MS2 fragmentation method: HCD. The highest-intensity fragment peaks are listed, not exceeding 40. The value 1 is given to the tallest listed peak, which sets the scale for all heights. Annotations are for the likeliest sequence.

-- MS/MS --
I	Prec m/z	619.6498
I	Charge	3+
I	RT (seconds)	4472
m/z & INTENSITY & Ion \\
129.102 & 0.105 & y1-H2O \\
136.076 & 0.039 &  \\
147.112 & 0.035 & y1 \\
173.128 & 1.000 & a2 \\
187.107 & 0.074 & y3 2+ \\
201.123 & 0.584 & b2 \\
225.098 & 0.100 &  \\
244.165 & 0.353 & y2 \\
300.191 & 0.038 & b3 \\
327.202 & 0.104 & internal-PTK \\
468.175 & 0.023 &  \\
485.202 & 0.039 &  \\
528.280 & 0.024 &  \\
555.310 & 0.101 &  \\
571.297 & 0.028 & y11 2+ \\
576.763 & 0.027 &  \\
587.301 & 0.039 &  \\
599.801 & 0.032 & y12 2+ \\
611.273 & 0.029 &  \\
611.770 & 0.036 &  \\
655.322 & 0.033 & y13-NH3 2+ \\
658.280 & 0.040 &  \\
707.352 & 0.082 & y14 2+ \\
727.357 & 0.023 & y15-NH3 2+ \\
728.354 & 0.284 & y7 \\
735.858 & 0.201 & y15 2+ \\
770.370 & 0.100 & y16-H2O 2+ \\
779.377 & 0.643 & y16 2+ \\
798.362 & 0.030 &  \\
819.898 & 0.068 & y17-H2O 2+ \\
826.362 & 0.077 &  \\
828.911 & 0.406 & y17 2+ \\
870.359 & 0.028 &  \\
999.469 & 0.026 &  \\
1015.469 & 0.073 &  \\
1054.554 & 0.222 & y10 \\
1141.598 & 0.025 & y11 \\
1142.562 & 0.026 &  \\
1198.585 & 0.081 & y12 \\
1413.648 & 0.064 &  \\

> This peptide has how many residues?
19 residues.

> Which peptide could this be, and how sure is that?
1. SLVSGSQGSPTKPGSNEPK, probability 0.99

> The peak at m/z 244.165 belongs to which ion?
mz=244.165; ion=y2; description=the last 2 residues (PK), charge 1+

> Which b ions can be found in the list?
b2 and b3.